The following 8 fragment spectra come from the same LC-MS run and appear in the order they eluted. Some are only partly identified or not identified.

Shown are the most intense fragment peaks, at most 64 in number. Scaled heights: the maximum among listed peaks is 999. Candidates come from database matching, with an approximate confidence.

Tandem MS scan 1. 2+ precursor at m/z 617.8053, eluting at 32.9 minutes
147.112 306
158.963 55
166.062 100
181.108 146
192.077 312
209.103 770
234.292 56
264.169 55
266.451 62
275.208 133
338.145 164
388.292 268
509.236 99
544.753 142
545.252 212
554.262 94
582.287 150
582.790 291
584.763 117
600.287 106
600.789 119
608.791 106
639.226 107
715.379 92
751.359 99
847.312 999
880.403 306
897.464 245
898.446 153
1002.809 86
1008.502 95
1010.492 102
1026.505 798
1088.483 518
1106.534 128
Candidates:
- AHEGESVDIKK and a sodium ion in place of a proton (+21.982 Da), position not fixed by the fragments: strong, 90%
Protein's organism: Bdellovibrio bacteriovorus
Peak annotations:
y1 147.112
y2 275.208
y3 388.292
y8 897.464
y9 1026.505
y10++ 582.287
b2 209.103
b3 338.145
b8 847.312
b10 1088.483
b10++ 544.753
y9-H2O 1008.502
a2 181.108
precursor-H2O++ 608.791

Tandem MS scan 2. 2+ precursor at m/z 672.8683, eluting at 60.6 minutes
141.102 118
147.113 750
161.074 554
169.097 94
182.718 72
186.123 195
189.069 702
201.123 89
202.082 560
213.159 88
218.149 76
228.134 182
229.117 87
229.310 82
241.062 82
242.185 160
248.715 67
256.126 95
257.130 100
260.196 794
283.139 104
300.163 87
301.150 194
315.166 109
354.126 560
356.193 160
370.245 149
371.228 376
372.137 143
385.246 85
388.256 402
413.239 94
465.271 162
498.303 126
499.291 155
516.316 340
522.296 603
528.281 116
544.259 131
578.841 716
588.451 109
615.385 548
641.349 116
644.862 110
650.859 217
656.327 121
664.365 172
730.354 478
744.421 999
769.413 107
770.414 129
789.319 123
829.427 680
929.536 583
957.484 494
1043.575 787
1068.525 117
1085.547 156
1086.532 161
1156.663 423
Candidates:
- GMLNK(cam)EVQQLK: moderate, 75%
- none of these: very weak, 25%
Peak annotations:
y1 147.113
y2 260.196
y3 388.256
y4 516.316
y5 615.385
y6 744.421
y7 929.536
y7++ 465.271
y8 1043.575
y8++ 522.296
y9 1156.663
y9++ 578.841
b2 189.069
b6 730.354
b7 829.427
b8 957.484
b9 1085.547
y2-H2O 242.185
y3-H2O 370.245
y3-NH3 371.228
y4-H2O 498.303
y4-NH3 499.291
b9-NH3 1068.525
a2 161.074
precursor-NH3++ 664.365
EV-CO internal 201.123
LN internal 228.134
EV internal 229.117
K(cam)E internal 315.166
VQQ internal 356.193
NK(cam)EV internal 528.281

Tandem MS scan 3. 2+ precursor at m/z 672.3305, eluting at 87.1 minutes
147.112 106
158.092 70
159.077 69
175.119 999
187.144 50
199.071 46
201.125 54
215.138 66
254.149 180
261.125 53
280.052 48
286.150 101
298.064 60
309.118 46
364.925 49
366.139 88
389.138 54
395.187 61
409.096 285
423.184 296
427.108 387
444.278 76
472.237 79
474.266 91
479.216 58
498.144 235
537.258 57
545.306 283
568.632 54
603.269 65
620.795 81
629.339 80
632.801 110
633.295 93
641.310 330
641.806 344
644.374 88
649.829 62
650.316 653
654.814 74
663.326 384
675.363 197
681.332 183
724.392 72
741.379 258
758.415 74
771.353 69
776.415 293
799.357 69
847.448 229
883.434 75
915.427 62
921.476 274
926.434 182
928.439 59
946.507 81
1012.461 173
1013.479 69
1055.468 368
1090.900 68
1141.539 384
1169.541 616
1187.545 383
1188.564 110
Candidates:
- GTIEYNVALGER and a sodium ion in place of a proton (+21.982 Da), position not fixed by the fragments: strong, 90%
Protein's organism: Bdellovibrio bacteriovorus
Peak annotations:
y1 175.119
y4 474.266
y5 545.306
y6 644.374
y7 758.415
y8 921.476
b2 159.077
b4 423.184
b7 799.357
b11 1169.541
y1-NH3 158.092
y2-H2O 286.150
y7-NH3 741.379
y9-NH3 1055.468
b3-H2O 254.149
a4 395.187
precursor-H2O++ 663.326

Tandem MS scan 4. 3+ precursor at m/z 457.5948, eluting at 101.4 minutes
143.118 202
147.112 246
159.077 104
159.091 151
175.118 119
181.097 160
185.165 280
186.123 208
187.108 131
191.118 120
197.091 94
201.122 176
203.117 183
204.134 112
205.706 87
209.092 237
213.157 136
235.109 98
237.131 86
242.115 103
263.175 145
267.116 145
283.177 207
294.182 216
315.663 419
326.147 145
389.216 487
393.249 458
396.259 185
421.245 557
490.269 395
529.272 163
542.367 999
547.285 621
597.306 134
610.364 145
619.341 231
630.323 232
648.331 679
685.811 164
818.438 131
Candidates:
- EPLVLGITGTGGAGK isolated at M+1: very strong, 99%
Calculated monoisotopic mass: 1368.7613 Da
Protein's organism: Bdellovibrio bacteriovorus
Peak annotations:
y1 147.112
y2 204.134
y5 389.216
y6 490.269
y7 547.285
y8 648.331
y10 818.438
y2-H2O 186.123
y2-NH3 187.108
y7-H2O 529.272
y8-H2O 630.323
y8-H2O++ 315.663
b2-H2O 209.092
b4-H2O 421.245
TG internal 159.077

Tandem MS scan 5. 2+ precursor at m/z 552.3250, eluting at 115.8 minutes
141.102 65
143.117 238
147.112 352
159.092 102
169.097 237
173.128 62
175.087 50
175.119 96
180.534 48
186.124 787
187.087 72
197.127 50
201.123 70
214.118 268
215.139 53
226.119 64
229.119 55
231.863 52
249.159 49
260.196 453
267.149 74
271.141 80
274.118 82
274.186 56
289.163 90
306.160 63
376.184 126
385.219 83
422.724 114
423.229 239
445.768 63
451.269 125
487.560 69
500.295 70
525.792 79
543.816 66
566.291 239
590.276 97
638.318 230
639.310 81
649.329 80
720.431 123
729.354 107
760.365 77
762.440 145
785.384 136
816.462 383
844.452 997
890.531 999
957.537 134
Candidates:
- NVGLVLPELK + a sodium ion in place of a proton (+21.982 Da) (site open): strong, 90%
Peak annotations:
y1 147.112
y2 260.196
y6 720.431
y8 890.531
y8++ 445.768
b2 214.118
b3 271.141
b8 844.452
b9 957.537
a2 186.124
a8 816.462
precursor-NH3++ 543.816

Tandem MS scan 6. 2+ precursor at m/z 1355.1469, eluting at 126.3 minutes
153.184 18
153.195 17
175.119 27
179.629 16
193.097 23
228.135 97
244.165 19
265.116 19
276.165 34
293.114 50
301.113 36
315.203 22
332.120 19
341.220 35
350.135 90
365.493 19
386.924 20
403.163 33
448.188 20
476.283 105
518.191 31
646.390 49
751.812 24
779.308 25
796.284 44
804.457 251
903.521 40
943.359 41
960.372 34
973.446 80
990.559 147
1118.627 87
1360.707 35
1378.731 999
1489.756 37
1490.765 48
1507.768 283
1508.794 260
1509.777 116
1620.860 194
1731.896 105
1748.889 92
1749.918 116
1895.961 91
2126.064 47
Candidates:
- YEGYADNFQLEPYQSVGTGISITR isolated at M+1: very strong, 99%
Calculated monoisotopic mass: 2707.2766 Da
Protein's organism: Bdellovibrio bacteriovorus
Peak annotations:
y1 175.119
y2 276.165
y4 476.283
y6 646.390
y8 804.457
y9 903.521
y10 990.559
y11 1118.627
y13 1378.731
y14 1507.768
y15 1620.860
y16 1748.889
y17 1895.961
b2 293.114
b3 350.135
b8 960.372
y13-H2O 1360.707
y14-H2O 1489.756
y14-NH3 1490.765
y16-NH3 1731.896
b3-H2O 332.120
b7-NH3 796.284
b8-NH3 943.359
a2 265.116
ADN internal 301.113

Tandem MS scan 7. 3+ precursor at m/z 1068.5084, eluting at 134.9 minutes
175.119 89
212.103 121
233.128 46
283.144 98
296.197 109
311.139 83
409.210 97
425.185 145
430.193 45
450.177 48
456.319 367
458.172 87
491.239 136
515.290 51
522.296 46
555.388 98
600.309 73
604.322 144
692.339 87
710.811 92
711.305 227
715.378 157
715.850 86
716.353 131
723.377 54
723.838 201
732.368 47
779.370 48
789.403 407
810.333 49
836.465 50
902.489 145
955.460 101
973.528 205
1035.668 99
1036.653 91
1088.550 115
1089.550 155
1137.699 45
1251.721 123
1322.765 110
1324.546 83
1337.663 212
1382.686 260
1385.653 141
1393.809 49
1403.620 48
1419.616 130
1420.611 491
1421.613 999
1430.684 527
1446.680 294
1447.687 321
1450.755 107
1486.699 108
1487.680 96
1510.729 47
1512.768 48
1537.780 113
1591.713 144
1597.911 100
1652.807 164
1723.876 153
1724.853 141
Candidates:
- SMNSLGTM(ox)LTGAYTEVVPNMDALGQLGMQR isolated at M+2: weak, 45%
- SM(ox)NSLGTMLTGAYTEVVPNMDALGQLGMQR isolated at M+2: very weak, 30%
- SMNSLGTMLTGAYTEVVPNM(ox)DALGQLGMQR isolated at M+2: very weak, 15%
Protein's organism: Bdellovibrio bacteriovorus
Peak annotations under the best match:
y1 175.119
y4 491.239
y5 604.322
y7 789.403
y8 902.489
y9 973.528
y10 1088.550
y13 1430.684
y13++ 715.850
y26-H2O++ 1382.686
VVP internal 296.197
PNMD internal 458.172
y13++ isotope 716.353
y10 isotope 1089.550

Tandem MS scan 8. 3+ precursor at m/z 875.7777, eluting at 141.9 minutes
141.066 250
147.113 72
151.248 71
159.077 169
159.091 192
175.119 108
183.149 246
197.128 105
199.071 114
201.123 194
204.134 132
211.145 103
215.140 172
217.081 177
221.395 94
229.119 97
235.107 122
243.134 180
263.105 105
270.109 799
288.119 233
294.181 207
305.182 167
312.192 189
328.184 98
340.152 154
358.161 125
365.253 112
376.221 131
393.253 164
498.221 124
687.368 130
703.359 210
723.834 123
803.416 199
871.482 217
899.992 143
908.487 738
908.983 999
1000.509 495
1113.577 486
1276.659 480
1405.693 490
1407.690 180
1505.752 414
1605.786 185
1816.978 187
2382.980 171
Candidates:
- ASELDFFPLTVEYIEK(cam)FYATGK: moderate, 70%
- none of these: very weak, 30%
Peak annotations:
y1 147.113
y2 204.134
y3 305.182
y4 376.221
y7 871.482
y8 1000.509
y9 1113.577
y10 1276.659
y11 1405.693
y11++ 703.359
y13 1605.786
y13++ 803.416
y15++ 908.487
b2 159.077
b3 288.119
b2-H2O 141.066
b3-H2O 270.109
b5-H2O 498.221
PL-CO internal 183.149
LT-H2O internal 197.128
SE-H2O internal 199.071
TV internal 201.123
PL internal 211.145
LT internal 215.140
SE internal 217.081
LD internal 229.119
YA internal 235.107
EL internal 243.134
DF internal 263.105
PLT-H2O internal 294.181
PLT internal 312.192
ELD-H2O internal 340.152
ELD internal 358.161
y15++ isotope 908.983

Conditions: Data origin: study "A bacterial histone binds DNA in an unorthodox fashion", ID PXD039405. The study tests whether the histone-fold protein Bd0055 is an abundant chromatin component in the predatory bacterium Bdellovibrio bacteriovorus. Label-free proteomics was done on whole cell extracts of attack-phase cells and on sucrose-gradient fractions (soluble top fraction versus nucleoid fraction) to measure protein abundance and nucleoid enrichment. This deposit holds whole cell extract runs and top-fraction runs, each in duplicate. The sample: organism: Bdellovibrio bacteriovorus; material: cells; extract: whole cell extract; method: Q Exactive, HCD, 120 min gradient. The digest was prepared with trypsin. MS/MS fragmentation: HCD.